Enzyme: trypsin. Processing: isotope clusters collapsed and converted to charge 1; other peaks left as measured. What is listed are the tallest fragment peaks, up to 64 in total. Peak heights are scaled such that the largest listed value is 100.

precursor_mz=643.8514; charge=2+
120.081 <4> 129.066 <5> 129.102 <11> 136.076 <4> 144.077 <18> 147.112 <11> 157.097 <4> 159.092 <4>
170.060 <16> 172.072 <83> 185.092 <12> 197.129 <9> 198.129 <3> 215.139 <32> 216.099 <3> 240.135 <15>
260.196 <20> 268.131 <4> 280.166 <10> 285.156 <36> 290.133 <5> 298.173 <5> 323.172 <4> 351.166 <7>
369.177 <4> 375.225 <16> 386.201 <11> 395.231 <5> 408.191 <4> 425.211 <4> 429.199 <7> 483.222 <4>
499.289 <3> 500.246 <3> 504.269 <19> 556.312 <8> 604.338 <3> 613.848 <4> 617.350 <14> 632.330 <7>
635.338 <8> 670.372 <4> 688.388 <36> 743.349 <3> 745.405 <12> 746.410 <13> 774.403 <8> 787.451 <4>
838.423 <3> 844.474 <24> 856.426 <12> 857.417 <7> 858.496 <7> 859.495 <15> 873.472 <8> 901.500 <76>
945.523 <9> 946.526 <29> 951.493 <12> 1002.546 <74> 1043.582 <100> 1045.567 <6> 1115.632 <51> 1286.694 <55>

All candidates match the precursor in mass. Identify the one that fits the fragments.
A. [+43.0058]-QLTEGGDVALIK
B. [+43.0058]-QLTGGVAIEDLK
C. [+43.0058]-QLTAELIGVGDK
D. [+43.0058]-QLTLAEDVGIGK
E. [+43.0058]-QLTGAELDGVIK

B ([+43.0058]-QLTGGVAIEDLK). How many b and y ions match? 8 for A, 15 for B, 7 for C, 8 for D and 9 for E.

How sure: high
Peak labels:
  129.102 y1-H2O+
  144.077 a1+
  147.112 y1+
  157.097 int GV
  172.072 b1+
  197.129 int LT-H2O
  215.139 int LT
  216.099 int TGG
  260.196 y2+
  268.131 b2-NH3+
  285.156 b2+
  369.177 b3-NH3+
  375.225 y3+
  386.201 b3+
  425.211 b4-H2O+
  429.199 int AIED
  483.222 b5-NH3+
  500.246 b5+
  504.269 y4+
  617.350 y5+
  635.338 precursor-NH3++
  670.372 y6-H2O+
  688.388 y6+
  787.451 y7+
  844.474 y8+
  901.500 y9+
  1002.546 y10+
  1115.632 y11+
  1286.694 precursor+